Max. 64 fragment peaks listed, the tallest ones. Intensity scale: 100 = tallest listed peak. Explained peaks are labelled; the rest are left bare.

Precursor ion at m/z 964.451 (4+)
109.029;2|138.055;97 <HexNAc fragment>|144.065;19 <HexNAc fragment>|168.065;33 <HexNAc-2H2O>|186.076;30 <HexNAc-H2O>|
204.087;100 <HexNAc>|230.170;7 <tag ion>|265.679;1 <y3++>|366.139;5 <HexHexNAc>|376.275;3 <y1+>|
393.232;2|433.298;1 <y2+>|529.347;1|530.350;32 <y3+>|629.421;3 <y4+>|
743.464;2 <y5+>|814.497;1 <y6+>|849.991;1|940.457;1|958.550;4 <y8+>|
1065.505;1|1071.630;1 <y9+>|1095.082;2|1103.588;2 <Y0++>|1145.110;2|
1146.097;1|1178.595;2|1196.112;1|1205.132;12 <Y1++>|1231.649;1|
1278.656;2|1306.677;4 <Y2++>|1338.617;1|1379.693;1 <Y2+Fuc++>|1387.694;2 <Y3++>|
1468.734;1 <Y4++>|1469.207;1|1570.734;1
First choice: (+229.16)-NSSLC(+57.02)ALC(+57.02)IGSANVPGK(+229.16), glycosylated (about 1648 Da of glycan, composition uncertain), taking the precursor as the M+1 isotope peak
Chance of being right: 90%
Competing matches: -
Neutral mass: 3853.775 Da

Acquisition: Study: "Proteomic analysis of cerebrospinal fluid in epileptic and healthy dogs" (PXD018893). organism=Canis lupus familiaris. Cerebrospinal fluid proteomes of healthy dogs, dogs with idiopathic epilepsy with or without antiepileptic medication, and dogs with seizures due to structural brain abnormalities were compared. Individual samples were TMT-labelled and multiplexed with a pooled internal standard. Proteins were cut into peptides with trypsin. Acquired on Q Exactive Plus.